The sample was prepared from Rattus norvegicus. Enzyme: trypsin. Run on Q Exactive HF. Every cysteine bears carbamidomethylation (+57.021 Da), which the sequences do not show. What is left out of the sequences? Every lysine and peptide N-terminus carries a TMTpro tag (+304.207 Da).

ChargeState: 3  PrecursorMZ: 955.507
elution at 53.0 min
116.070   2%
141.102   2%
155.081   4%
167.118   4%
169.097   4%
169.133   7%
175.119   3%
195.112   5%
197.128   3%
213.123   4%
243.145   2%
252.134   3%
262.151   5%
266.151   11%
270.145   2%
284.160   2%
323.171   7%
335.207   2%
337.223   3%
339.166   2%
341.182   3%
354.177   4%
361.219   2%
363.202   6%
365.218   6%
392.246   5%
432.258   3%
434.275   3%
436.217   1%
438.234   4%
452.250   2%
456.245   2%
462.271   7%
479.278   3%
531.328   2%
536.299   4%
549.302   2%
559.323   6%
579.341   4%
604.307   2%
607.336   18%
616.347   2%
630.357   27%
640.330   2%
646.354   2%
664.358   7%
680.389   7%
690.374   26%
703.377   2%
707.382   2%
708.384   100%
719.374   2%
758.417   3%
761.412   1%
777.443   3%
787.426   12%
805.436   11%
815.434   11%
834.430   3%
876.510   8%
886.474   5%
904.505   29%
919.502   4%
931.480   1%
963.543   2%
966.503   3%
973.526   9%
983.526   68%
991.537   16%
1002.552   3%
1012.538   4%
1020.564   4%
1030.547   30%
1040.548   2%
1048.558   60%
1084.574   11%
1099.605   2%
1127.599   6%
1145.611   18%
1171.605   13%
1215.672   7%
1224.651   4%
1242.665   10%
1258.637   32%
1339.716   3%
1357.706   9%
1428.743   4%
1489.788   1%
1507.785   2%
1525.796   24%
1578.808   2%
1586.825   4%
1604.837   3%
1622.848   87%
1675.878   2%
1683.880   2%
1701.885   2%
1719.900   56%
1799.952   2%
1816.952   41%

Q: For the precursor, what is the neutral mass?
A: Mass (neutral) 2863.499 Da, computed as (m/z − 1.00728) × 3.

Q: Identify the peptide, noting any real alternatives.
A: SSGATPVSGPPPPAVSSTPAGQPTAVSR
Probability: 99%
Other possibilities: nothing close

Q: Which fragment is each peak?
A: int. PA-CO at 141.102 | int. GP at 155.081 | int. PP-CO at 167.118 | int. PA at 169.097 | int. PV-CO at 169.133 | y1 at 175.119 | int. PP at 195.112 | int. PV at 197.128 | int. GPP at 252.134 | y2 at 262.151 | int. PPA at 266.151 | int. ATP at 270.145 | int. PVS at 284.160 | int. SGPP at 339.166 | int. PVSG at 341.182 | int. PAGQ at 354.177 | y3 at 361.219 | int. PPPA at 363.202 | int. PPAV at 365.218 | b1 at 392.246 | y4 at 432.258 | int. PVSGP at 438.234 | int. PPAVS at 452.250 | int. PTAVS at 456.245 | int. PPPAV at 462.271 | b2 at 479.278 | b3 at 536.299 | int. PPPAVS at 549.302 | int. PPPPAV at 559.323 | a4 at 579.341 | b4 at 607.336 | y6 at 630.357 | a5 at 680.389 | b5-H2O at 690.374 | b5 at 708.384 | y7 at 758.417 | a6 at 777.443 | b6-H2O at 787.426 | b6 at 805.436 | y8 at 815.434 | a7 at 876.510 | y9 at 886.474 | b7 at 904.505 | a8 at 963.543 | y10-NH3 at 966.503 | b8-H2O at 973.526 | y10 at 983.526 | b8 at 991.537 | a9 at 1020.564 | y22^2+ at 1030.547 | b9 at 1048.558 | y11 at 1084.574 | b10-H2O at 1127.599 | b10 at 1145.611 | y12 at 1171.605 | b11-H2O at 1224.651 | b11 at 1242.665 | y13 at 1258.637 | b12 at 1339.716 | y14 at 1357.706 | y15 at 1428.743 | b14-H2O at 1489.788 | y16 at 1525.796 | y17-H2O at 1604.837 | y17 at 1622.848 | y18-H2O at 1701.885 | y18 at 1719.900 | y19 at 1816.952

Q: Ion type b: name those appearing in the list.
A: b1, b2, b3, b4, b5, b6, b7, b8, b9, b10, b11 and b12.

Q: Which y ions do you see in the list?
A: y1, y2, y3, y4, y6, y7, y8, y9, y10, y11, y12, y13, y14, y15, y16, y17, y18, y19 and y22.

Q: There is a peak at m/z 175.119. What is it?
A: It is y1 at m/z 175.119: the last residue (R), charge 1+.